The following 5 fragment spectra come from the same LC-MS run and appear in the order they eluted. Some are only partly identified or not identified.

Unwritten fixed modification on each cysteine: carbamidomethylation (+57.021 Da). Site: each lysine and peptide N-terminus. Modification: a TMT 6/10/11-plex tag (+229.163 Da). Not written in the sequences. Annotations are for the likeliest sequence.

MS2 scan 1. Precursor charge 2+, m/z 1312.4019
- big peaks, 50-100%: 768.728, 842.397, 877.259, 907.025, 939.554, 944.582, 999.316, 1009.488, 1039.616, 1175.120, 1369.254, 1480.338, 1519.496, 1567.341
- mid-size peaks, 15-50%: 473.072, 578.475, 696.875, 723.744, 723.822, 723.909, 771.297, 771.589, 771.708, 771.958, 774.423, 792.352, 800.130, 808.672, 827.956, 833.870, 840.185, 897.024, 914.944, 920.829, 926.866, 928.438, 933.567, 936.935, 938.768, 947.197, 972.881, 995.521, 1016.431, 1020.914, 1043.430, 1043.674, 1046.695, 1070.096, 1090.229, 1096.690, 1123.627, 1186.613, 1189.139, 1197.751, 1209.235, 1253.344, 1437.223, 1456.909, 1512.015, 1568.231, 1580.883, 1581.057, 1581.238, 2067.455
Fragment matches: -
Plausible peptides: not identified
Measured neutral mass: 2622.789 Da

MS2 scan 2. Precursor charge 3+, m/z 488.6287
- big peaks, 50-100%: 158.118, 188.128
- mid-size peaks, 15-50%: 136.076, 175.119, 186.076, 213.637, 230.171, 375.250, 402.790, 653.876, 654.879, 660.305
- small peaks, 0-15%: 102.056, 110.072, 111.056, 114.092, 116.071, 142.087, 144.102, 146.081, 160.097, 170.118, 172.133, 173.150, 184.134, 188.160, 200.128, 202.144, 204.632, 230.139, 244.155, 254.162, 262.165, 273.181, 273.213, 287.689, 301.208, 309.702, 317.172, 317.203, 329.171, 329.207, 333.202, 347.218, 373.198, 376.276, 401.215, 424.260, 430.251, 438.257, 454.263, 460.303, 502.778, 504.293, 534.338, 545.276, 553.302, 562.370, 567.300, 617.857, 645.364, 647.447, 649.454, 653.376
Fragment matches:
376.276: y1
402.790: y3^2+
460.303: y4^2+
301.208: b1
430.251: b2
545.276: b3
660.305: b4
273.213: a1
102.056: immonium E
230.171: tag ion
Plausible peptides:
1. AEDDAKK (about even)
Measured neutral mass: 1462.864 Da

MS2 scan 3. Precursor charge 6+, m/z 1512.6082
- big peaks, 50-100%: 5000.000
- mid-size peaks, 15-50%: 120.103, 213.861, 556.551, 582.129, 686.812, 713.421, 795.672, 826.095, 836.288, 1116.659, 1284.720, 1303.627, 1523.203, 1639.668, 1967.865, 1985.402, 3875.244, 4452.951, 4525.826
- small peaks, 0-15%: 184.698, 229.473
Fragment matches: -
Plausible peptides: unknown
Measured neutral mass: 9069.606 Da

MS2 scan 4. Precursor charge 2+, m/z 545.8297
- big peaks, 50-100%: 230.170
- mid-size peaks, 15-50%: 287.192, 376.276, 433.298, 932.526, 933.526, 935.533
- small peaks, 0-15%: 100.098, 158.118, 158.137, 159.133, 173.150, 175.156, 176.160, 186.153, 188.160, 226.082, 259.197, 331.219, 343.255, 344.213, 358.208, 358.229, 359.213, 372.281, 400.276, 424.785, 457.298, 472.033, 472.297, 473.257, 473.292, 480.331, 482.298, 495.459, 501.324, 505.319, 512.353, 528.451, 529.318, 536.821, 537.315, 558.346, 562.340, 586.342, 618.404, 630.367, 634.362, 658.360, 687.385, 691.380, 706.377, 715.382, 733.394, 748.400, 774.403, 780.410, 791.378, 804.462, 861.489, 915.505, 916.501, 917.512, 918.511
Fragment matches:
331.219: y2
634.362: y4
691.380: y5
804.462: y6
287.192: b1
400.276: b2
457.298: b3
259.197: a1
372.281: a2
536.821: precursor-H2O^2+
537.315: precursor-NH3^2+
230.170: tag ion
Plausible peptides:
1. GLGRM[+15.9949]RR (less likely)
Measured neutral mass: 1089.645 Da

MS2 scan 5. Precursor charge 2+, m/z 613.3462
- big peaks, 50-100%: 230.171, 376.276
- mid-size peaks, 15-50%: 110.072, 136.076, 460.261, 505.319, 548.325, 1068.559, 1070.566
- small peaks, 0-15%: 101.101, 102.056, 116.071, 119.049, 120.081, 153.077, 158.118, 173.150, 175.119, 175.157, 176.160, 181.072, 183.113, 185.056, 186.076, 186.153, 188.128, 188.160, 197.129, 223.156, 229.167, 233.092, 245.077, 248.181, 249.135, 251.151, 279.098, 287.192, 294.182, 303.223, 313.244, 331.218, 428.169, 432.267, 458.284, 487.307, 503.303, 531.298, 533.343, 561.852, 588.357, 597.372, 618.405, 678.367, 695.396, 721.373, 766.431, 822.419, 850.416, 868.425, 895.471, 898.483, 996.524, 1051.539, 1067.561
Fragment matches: -
Plausible peptides: not identified
Measured neutral mass: 1224.678 Da

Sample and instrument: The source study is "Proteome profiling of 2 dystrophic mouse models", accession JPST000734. Source species: Mus musculus. Proteome profiling of tibialis anterior muscle from wild-type C57BL/6 mice and two dystrophin-deficient Duchenne muscular dystrophy models (mdx and mdx52) at three ages, with three mice per group. Each age was analysed as one TMT10 set containing all three genotypes, then fractionated by peptide isoelectric focusing. Conditions of this sample: strain: C57BL/6 background; material: tibialis anterior muscle; health: mixed: healthy and Duchenne muscular dystrophy models; time: 80 weeks of age; multiplexed genotypes: wild type, mdx, mdx52 (3 mice each); fraction: IEF fraction 53. The proteins had been digested by trypsin. The instrument in this experiment was Q Exactive; ions were fragmented by HCD.